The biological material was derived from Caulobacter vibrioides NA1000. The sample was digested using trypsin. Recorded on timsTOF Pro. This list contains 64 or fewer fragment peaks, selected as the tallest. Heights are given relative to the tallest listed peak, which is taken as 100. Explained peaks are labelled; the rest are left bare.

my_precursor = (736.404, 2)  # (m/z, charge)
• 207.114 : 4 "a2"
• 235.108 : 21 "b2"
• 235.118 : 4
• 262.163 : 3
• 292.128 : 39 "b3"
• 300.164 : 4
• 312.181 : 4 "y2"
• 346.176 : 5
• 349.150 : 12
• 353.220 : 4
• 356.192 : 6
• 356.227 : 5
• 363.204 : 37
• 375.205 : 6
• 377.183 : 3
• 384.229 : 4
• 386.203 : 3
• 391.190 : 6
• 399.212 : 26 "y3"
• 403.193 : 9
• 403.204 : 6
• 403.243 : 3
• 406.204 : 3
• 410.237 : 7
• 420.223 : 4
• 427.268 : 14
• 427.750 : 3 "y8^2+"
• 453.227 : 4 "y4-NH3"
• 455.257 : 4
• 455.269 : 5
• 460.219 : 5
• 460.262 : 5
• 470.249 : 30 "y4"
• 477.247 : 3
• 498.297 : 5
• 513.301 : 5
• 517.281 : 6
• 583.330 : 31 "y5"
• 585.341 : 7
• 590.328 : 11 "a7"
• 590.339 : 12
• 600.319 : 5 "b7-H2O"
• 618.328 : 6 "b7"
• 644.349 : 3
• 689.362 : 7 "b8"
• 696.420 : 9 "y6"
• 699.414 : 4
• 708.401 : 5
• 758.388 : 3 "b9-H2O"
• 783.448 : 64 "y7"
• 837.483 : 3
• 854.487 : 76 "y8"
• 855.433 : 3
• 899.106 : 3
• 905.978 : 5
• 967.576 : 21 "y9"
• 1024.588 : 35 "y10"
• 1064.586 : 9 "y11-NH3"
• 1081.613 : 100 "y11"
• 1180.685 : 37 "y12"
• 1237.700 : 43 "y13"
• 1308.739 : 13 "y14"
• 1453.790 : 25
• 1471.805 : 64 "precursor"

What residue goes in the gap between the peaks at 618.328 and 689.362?
Observed difference: 71.034. Matching residue: alanine (A). Residue mass: 71.037.

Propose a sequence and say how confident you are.
  YAGVGGLASLLASHR	firm

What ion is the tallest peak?
m/z 1081.613 corresponds to y11, i.e. the last 11 residues (GGLASLLASHR), charge 1+.

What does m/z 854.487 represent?
m/z 854.487 represents y8, namely the last 8 residues (ASLLASHR), charge 1+.

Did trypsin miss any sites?
Missed cleavages: none.

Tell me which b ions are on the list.
b2, b3, b7 and b8.